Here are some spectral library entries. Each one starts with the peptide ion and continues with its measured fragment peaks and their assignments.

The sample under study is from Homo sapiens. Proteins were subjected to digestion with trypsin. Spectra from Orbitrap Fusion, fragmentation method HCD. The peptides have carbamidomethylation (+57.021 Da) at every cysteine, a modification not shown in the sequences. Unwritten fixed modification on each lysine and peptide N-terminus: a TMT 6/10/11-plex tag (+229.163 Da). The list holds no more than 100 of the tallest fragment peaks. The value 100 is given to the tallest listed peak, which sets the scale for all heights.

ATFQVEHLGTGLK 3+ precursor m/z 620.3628
120.081 15 imm(F)
121.617 6
138.091 5
166.085 5
175.118 6
186.151 10
186.210 5
201.149 5
201.818 5
213.088 5
218.149 7
221.103 16
223.156 15 int(HL-CO)
226.276 44
230.170 100 tag ion
248.180 12
249.098 7 int(EH-H2O)
251.150 7 int(HL)
267.108 14 int(EH)
285.730 5
301.207 12 b1
339.193 12
343.255 11
349.260 8
364.723 6
365.231 6
376.275 64 y1
380.521 5
402.254 17 b2
414.290 11
436.761 7
458.301 16
472.300 43
473.326 15
489.358 14 y2
507.318 15
521.328 9 a3
521.780 23 b7++
546.379 34 y3
549.321 27 b3
571.368 7
584.368 8
602.803 5
606.381 16
628.886 41
632.639 5
636.379 6
647.431 18 y4
649.386 9 a4
677.378 81 b4
686.441 9 y5-H2O
704.448 89 y5
721.407 20
748.446 13
776.449 42 b5
778.444 7
817.530 33 y6
820.473 13
852.508 18
852.987 14
854.513 19
877.486 14
892.495 8
893.496 9
905.493 97 b6
919.551 6
1085.612 7
1111.632 12
1112.642 19
1256.739 11
1553.848 8
Confidence in the match: almost certain, 99%

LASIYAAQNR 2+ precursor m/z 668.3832
123.103 4
136.076 34 imm(Y)
138.013 3
158.092 12 y1-NH3
173.150 6
175.119 45 y1
175.157 6
186.153 7
187.882 4
188.159 10
194.599 3
200.104 5 int(AQ)
226.256 18
226.288 9
230.170 100 tag ion
235.591 4
255.109 5
262.151 5
272.135 13 y2-NH3
272.168 5
289.163 4 y2
315.257 32 a1
340.160 5
343.254 40 b1
349.213 3
366.140 10
382.185 7
383.168 8
386.295 5 a2
389.241 5
400.195 4 y3-NH3
414.291 26 b2
417.219 6 y3
424.755 5
435.222 5 int(ASIY)
473.324 6 a3
483.310 7 b3-H2O
488.257 10 y4
501.325 34 b3
542.267 4 y5-NH3
559.292 12 y5
586.415 12 a4
595.374 4
596.393 7 b4-H2O
614.408 52 b4
659.865 8 parent-NH3++
722.359 13 y6
777.466 37 b5
835.440 8 y7
848.504 29 b6
919.547 14 b7
922.468 23 y8
976.496 4 y9-NH3
993.512 50 y9
1106.593 23
1160.590 6
1161.619 12
1164.619 7
1177.617 31
1178.630 74
1186.980 4
Confidence in the match: almost certain, 99%

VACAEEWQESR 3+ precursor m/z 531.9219
120.081 5
132.081 6
133.042 9 imm(C(cam))
133.061 7
136.075 11
141.102 6
158.092 8 y1-NH3
159.091 41 imm(W)
169.097 7
170.059 9
171.112 4
173.149 3
175.119 35 y1
176.159 5
186.152 6
187.087 4
188.159 8
201.087 4
213.086 13
226.278 12
230.113 47
230.170 100 tag ion
235.120 5
241.081 5
245.125 4 y2-NH3
248.180 40
251.124 4 y4-H2O++
252.145 4
259.093 3
262.151 17 y2
266.659 3
272.193 14
298.118 7
301.242 11 a1
329.237 26 b1
330.718 11
331.213 18
338.214 4
345.194 10
346.202 4
358.227 3
361.211 3
372.745 4
376.275 19
386.240 4
386.740 5
391.190 13 y3
392.200 5
393.210 4
400.217 4
400.274 25 b2
409.232 8
417.301 10
421.266 5
428.304 4
429.307 5
430.311 15
469.297 22
473.331 10
502.219 10 y4-NH3
503.329 16
504.314 4
509.781 4
518.304 24
519.245 19 y4
523.322 3
558.307 4
560.304 35 b3
560.850 4
562.313 3
566.335 5
574.843 10
578.365 4
593.353 9
594.351 12
603.345 10 a4
631.338 19 b4
631.884 4
632.361 4
660.419 3
661.427 6
692.414 4
693.422 5
705.328 24 y5
730.358 20
731.363 21
732.379 22
733.395 6
760.381 18 b5
764.438 4
789.417 3
806.431 7
816.359 4 y6-H2O
834.366 13 y6
861.447 6
877.493 4
889.429 10 b6
900.445 4
906.511 5
1115.623 4
Confidence in the match: almost certain, 99%

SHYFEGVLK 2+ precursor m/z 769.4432
120.081 9 imm(F)
136.075 19 imm(Y)
157.133 3
158.092 3
158.135 3
173.150 6
175.119 10
175.156 8
185.092 5
186.153 6
188.159 8
201.124 2
226.255 4
226.285 3
229.167 3
230.170 100 tag ion
240.098 3
247.197 2
248.180 17
258.144 4
273.135 4
273.214 5
275.194 2
289.207 8 a1
301.130 4
301.245 2
313.244 3
317.201 20 b1
343.254 2
344.210 5
345.199 6
359.213 4
361.210 4
376.192 3
376.275 38 y1
426.267 11 a2
446.246 3
454.261 22 b2
473.329 15
475.256 3
489.360 17 y2
490.255 6
497.785 7
547.287 4
588.432 3 y3
589.331 10 a3
605.823 4
617.322 15 b3
618.316 8
645.449 15 y4
667.397 3
674.362 3
688.357 2
718.384 2
724.896 5
725.410 6
733.408 7
734.371 3
736.393 4 a4
736.937 2
737.914 9
739.412 3
739.902 2
746.373 7 b4-H2O
754.408 3
760.409 6
764.390 7 b4
765.403 4
774.506 10
779.399 3
779.908 3
781.354 3
782.366 3
815.443 3
829.446 3
843.442 5
850.430 2
864.431 2
865.449 5
893.430 9 b5
917.467 2
921.566 17 y6
922.556 6
950.452 11 b6
964.460 3
1021.527 5 a7
1049.529 10 b7
1084.609 12 y7
1085.631 4
1162.605 6 b8
1163.622 3
1221.671 6 y8
1308.701 5
1309.702 6
1318.685 2
1320.680 3
1362.707 4
1363.668 2
1379.729 6
1380.738 20
Confidence in the match: almost certain, 99%